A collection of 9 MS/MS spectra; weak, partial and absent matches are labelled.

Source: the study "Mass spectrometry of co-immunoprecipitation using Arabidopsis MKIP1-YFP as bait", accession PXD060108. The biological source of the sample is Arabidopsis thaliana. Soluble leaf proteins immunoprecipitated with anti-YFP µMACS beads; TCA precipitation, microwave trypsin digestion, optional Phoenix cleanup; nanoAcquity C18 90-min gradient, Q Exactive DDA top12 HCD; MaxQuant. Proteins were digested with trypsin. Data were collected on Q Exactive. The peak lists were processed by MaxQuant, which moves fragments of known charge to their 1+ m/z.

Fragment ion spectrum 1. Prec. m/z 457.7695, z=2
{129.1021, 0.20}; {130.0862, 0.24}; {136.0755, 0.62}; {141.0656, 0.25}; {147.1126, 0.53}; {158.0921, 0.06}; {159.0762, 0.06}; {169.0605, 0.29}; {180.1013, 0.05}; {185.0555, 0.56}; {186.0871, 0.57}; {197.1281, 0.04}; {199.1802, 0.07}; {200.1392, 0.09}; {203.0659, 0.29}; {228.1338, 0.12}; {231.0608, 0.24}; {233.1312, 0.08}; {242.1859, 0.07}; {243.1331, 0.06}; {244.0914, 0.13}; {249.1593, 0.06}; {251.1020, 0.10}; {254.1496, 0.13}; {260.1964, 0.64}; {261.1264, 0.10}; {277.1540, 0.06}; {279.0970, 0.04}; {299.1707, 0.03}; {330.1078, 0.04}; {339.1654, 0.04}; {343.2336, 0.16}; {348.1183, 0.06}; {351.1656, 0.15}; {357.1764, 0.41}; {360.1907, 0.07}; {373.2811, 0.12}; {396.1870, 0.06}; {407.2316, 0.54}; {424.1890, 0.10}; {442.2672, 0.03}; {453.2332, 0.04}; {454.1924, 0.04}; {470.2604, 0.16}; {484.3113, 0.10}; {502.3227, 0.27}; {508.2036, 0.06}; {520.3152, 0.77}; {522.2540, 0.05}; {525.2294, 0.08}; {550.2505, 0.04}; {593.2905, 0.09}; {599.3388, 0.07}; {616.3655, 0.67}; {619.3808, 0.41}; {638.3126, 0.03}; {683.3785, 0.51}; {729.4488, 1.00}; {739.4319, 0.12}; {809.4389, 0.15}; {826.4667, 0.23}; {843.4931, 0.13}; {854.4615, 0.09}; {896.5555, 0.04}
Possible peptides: {"ANLNEIIK": 0.99}
Elemental formula: C40H71N11O13
Precursor mass error: +1.3 ppm
Share of listed intensity explained: 50%
Cleavages seen: 7 of 7
Observed mass: 913.524 Da
Assignments: y1-H2O 129.10 | y1-NH3 130.09 | y1 147.11 | a2 158.09 | b2-NH3 169.06 | b2 186.09 | int NL-CO 200.14 | int NL 228.13 | y2-H2O 242.19 | int EI 243.13 | int NE 244.09 | y2 260.20 | b3 299.17 | int LNE-H2O 339.17 | int LNE 357.18 | y3 373.28 | b4-NH3 396.19 | int LNEI 470.26 | y4-H2O 484.31 | y4 502.32 | b5-NH3 525.23 | y5-NH3 599.34 | y5 616.37 | b6-NH3 638.31 | y6 729.45 | y7-NH3 826.47 | y7 843.49

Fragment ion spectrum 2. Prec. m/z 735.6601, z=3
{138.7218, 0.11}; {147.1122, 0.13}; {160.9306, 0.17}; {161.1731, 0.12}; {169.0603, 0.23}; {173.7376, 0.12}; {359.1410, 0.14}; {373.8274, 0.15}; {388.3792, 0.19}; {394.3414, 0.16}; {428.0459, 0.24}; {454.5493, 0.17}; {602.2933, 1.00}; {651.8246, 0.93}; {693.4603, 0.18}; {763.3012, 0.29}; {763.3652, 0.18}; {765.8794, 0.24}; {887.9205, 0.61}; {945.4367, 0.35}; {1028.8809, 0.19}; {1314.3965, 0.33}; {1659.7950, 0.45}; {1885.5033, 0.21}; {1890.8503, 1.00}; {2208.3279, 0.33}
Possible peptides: {"EGEDDEEVVNKEEDLQEAK": 0.90}
Elemental formula: C89H141N23O42
Precursor mass error: -0.9 ppm
Share of listed intensity explained: 48%
Cleavages seen: 7 of 18
Observed mass: 2203.958 Da
Assignments: y1 147.11 | b2-H2O 169.06 | y10(2+) 602.29 | y11(2+) 651.82 | y13(2+) 765.88 | y15(2+) 887.92 | y16(2+) 945.44 | y14 1659.80

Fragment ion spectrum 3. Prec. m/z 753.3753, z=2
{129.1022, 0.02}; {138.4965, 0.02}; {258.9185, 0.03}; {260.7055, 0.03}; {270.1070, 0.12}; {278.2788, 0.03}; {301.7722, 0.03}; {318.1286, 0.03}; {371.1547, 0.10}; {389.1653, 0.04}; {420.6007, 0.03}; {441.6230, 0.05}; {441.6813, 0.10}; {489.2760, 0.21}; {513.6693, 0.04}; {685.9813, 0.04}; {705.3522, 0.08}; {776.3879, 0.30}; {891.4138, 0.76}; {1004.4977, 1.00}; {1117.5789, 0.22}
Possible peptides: {"ASETLLDATDSVQR": 0.90}
Elemental formula: C61H104N18O26
Precursor mass error: -0.6 ppm
Share of listed intensity explained: 87%
Cleavages seen: 6 of 13
Observed mass: 1504.736 Da
Assignments: b3-H2O 270.11 | int SET 318.13 | b4-H2O 371.15 | b4 389.17 | y4 489.28 | y6 705.35 | y7 776.39 | y8 891.41 | y9 1004.50 | y10 1117.58

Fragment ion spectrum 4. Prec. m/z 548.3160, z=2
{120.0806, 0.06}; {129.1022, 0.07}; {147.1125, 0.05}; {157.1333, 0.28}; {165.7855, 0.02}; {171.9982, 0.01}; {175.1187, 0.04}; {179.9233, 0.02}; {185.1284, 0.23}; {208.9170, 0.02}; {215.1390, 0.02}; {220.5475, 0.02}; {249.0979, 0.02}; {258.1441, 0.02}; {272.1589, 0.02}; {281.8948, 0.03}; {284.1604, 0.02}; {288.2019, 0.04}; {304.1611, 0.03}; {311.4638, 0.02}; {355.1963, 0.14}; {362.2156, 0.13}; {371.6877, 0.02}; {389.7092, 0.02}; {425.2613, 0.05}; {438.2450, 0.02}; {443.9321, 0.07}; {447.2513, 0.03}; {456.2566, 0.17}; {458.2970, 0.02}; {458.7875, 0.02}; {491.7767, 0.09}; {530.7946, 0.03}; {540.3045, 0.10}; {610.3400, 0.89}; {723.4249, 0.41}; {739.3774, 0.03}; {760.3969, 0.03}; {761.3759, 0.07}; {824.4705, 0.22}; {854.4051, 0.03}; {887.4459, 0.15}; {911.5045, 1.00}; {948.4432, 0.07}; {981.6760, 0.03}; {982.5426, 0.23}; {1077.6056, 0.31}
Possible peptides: {"LASTIANHIR": 0.99}
Elemental formula: C47H82N16O14
Precursor mass error: -2.0 ppm
Share of listed intensity explained: 74%
Cleavages seen: 8 of 9
Observed mass: 1094.617 Da
Assignments: a2 157.13 | y1 175.12 | b2 185.13 | int TI 215.14 | b3 272.16 | y2 288.20 | b4-H2O 355.20 | y6(2+) 362.22 | y3 425.26 | y8-H2O(2+) 447.25 | y8(2+) 456.26 | y9(2+) 491.78 | y5 610.34 | y6 723.42 | y7 824.47 | y8 911.50 | y9 982.54

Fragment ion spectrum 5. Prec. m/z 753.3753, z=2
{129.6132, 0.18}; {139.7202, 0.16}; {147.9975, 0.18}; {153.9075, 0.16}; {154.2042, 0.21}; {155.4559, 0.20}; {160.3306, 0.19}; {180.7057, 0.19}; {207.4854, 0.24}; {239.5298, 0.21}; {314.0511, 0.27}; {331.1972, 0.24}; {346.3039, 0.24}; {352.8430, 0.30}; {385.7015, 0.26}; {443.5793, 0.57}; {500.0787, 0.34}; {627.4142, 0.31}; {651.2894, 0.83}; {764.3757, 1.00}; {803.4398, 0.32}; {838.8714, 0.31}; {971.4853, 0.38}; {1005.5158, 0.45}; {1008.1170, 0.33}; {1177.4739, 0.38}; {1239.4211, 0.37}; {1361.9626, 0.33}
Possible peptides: {"VGTENGALLGSSSEGK": 0.60, "something unlisted": 0.40}
Observed mass: 1504.736 Da
Assignments: y7 651.29 | y8 764.38 | y11 1005.52

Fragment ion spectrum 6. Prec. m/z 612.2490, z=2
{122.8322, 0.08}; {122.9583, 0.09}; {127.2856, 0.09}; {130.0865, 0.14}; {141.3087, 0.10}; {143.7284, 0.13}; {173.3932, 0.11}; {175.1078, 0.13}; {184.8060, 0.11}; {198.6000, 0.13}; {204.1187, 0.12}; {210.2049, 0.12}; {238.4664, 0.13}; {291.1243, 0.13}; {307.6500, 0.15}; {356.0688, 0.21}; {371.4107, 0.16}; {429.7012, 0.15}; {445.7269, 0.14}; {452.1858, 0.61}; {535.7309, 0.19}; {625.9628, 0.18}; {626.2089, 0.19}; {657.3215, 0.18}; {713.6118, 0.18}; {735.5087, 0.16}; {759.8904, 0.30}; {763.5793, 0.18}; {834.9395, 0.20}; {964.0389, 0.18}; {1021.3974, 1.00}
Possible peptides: {"TTGDDDDLEDK": 0.60, "something unlisted": 0.40}
Observed mass: 1222.483 Da
Assignments: y1-NH3 130.09 | a2 175.11 | y9 1021.40

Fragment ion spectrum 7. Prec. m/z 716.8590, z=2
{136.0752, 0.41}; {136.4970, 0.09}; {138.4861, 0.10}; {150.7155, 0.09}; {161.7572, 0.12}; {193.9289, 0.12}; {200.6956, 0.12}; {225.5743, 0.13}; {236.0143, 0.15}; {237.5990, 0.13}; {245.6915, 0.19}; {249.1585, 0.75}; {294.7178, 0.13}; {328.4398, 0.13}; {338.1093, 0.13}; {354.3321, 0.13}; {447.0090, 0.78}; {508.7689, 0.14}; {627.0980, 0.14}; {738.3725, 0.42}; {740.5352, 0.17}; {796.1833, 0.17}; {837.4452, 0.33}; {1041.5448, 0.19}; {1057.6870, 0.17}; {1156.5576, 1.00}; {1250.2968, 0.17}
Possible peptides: {"IYDGFVSFVTER": 0.90}
Elemental formula: C67H97N15O20
Precursor mass error: +0.0 ppm
Share of listed intensity explained: 47%
Cleavages seen: 4 of 11
Observed mass: 1431.703 Da
Assignments: immonium Y 136.08 | a2 249.16 | y6 738.37 | y7 837.45 | y9 1041.54 | y10 1156.56

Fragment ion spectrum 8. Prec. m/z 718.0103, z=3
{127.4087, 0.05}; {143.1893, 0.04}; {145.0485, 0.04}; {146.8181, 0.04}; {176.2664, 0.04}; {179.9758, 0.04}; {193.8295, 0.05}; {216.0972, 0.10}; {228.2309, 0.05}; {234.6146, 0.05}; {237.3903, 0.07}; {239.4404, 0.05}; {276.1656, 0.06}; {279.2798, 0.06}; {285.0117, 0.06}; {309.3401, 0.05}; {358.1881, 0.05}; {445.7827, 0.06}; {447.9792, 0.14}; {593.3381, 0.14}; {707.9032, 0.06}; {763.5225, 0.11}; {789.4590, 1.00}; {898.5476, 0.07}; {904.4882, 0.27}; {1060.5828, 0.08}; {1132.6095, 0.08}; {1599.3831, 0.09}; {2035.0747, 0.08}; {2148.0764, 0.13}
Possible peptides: {"SQSQSTSDAEAGVDPVGFLTR": 0.90}
Elemental formula: C89H142N26O36
Precursor mass error: +0.5 ppm
Share of listed intensity explained: 51%
Cleavages seen: 6 of 20
Observed mass: 2151.009 Da
Assignments: b2 216.10 | y2 276.17 | y5 593.34 | y7 789.46 | y8 904.49 | y10 1060.58

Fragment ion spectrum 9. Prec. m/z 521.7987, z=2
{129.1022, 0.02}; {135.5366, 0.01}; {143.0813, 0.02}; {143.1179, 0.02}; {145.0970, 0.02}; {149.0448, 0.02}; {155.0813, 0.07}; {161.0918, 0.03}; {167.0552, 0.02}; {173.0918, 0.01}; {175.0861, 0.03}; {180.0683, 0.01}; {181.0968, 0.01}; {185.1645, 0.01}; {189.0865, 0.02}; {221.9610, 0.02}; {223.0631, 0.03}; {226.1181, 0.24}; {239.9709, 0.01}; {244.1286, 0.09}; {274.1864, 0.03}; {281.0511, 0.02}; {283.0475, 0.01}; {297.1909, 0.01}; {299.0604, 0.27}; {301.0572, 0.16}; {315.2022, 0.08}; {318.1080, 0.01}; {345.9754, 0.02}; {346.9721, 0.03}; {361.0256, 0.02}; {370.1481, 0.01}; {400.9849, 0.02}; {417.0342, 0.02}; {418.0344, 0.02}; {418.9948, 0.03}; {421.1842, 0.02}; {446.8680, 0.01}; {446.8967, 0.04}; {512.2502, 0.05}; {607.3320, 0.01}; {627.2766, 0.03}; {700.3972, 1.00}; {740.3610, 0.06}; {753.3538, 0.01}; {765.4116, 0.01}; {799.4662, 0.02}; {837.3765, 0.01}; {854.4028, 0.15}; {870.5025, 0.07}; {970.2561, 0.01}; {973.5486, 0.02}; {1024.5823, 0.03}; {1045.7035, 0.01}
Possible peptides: {"ATAVPTVEVR": 0.90}
Elemental formula: C45H79N13O15
Precursor mass error: +0.9 ppm
Share of listed intensity explained: 51%
Cleavages seen: 4 of 9
Observed mass: 1041.583 Da
Assignments: a2 145.10 | b2-H2O 155.08 | b2 173.09 | b3-H2O 226.12 | b3 244.13 | y2 274.19 | y6 700.40 | y7 799.47 | y8 870.50